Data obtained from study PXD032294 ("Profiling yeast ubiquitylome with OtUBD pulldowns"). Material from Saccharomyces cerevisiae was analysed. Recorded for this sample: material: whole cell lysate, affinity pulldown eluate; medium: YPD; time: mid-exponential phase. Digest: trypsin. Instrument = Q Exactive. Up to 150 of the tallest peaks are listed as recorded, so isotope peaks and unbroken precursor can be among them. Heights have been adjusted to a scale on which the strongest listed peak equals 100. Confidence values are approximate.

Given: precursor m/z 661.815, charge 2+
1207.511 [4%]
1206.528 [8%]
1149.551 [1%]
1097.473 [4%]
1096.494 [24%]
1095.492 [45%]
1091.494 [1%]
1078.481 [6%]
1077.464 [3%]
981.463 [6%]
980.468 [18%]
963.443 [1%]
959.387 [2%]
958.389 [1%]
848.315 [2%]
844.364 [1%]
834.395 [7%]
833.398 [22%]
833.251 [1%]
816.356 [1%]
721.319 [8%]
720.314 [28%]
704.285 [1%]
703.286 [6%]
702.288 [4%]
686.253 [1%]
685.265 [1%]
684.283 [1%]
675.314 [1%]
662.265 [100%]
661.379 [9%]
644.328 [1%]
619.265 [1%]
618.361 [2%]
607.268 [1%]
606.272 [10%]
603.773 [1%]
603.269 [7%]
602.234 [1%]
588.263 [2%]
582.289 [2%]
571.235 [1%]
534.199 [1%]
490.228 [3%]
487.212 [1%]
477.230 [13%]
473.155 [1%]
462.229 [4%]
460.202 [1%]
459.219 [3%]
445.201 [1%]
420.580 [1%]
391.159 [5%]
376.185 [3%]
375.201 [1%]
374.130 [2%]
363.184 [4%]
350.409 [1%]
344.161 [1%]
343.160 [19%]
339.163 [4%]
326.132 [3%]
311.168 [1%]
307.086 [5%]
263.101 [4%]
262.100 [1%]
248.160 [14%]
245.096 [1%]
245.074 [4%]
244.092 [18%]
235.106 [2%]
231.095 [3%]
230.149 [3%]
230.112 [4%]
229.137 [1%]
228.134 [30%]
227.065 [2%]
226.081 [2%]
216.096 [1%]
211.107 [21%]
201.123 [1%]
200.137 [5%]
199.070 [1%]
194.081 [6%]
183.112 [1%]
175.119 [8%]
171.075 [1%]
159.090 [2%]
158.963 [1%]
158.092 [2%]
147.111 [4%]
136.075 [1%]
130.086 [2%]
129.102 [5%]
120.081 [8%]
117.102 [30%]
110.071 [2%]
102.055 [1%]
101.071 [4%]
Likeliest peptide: VQDFLNENDTK
Conf.: firm
Calculated mass: 1321.6150 Da
Explained intensity: 60%
Backbone bonds with an ion: 9 of 10
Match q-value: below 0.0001
Protein: ATP-dependent bile acid permease (YBT1, P32386)
Taxon: Saccharomyces cerevisiae
Precursor neutral mass: 1321.615 Da
Order taken from the database: V1-Q2
Explained peaks: 1095.492 y9; 228.134 b2; 720.314 y6; 1096.494 y9 isotope; 833.398 y7; 211.107 b2-NH3; 343.160 b3; 244.092 internal QD; 980.468 y8; 248.160 y2; 477.230 y4; 606.272 y5; 1206.528 y10-NH3; 120.081 immonium F; 721.319 y6 isotope; 603.269 y10-H2O++; 834.395 y7 isotope; 703.286 y6-NH3; 981.463 y8 isotope; 129.102 y1-H2O; 200.137 a2; 391.159 internal QDF; 147.111 y1; 363.184 y3; 263.101 internal DF; 101.071 immonium Q; 326.132 b3-NH3; 490.228 b4; 459.219 y4-H2O; 376.185 internal DFL; 230.149 y2-H2O; 588.263 y5-H2O; 130.086 y1-NH3; 235.106 internal DF-CO; 344.161 b3 isotope; 102.055 immonium E; 704.285 y6-NH3 isotope; 229.137 b2 isotope; 245.096 internal QD isotope; 216.096 internal QD-CO; 963.443 y8-NH3; 460.202 y4-NH3; 603.773 y10-H2O++ isotope; 375.201 internal FLN